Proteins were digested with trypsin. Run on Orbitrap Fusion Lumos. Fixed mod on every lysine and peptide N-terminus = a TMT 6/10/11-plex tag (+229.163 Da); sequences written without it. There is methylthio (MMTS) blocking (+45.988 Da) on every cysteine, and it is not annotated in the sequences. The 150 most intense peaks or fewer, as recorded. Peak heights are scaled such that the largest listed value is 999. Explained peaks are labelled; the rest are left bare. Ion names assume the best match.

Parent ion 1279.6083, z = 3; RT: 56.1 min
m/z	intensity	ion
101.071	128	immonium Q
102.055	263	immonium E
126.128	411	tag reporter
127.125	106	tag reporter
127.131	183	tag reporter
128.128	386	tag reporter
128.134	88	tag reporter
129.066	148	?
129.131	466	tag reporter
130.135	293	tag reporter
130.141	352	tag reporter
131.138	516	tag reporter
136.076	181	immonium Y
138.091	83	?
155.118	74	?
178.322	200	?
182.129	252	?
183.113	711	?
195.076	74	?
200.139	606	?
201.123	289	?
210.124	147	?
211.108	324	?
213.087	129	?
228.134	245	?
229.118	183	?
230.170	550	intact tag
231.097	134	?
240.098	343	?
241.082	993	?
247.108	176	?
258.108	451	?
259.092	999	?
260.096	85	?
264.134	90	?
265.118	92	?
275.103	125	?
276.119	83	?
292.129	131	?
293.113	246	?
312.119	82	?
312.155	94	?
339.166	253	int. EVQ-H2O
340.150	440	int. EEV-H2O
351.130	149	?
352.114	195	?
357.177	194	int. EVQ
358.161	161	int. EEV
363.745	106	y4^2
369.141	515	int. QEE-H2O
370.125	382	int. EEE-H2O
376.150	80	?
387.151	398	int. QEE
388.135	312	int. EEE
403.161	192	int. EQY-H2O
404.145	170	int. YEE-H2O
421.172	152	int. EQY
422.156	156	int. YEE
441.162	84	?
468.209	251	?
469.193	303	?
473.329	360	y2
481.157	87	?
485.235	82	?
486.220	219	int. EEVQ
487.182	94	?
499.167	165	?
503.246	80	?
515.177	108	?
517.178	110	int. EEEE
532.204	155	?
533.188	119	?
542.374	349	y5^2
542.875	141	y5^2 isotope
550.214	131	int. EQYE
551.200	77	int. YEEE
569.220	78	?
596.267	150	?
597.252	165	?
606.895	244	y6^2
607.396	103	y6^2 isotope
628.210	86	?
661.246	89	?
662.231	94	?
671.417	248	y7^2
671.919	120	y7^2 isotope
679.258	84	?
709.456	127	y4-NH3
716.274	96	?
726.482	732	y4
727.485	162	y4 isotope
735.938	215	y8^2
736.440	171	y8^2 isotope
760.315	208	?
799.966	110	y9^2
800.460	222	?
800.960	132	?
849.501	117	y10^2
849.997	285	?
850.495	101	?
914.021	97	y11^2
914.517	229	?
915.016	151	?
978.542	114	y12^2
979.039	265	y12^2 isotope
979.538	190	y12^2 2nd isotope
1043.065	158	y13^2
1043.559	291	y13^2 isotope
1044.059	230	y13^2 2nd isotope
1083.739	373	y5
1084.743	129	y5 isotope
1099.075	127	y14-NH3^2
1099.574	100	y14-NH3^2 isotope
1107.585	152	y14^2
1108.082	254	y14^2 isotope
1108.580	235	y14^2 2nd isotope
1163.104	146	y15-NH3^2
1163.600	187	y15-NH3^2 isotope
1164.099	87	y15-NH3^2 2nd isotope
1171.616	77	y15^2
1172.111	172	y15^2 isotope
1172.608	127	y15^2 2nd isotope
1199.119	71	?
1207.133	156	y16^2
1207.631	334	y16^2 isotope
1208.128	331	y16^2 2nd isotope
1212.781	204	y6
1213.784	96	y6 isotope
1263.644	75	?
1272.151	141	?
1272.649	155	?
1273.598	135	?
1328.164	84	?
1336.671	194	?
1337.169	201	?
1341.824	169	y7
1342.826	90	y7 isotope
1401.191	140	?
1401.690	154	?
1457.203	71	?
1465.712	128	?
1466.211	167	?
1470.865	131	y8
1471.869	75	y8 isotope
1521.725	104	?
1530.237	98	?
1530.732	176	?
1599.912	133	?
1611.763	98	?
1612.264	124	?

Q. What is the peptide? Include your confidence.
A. EEQYEEEEEAQEEEEVQEEEKPRPK (99%)

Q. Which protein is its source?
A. Isoform B2e17 of Troponin T, fast skeletal muscle (Tnnt3, Q9QZ47-8), residues 10 to 34.

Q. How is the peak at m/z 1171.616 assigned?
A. Assignment for m/z 1171.616: y15^2, i.e. the last 15 residues (QEEEEVQEEEKPRPK), charge 2+.

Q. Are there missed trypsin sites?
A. It has none.

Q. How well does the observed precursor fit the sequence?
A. m/z (calc) = 1279.6195; error = -8.8 ppm.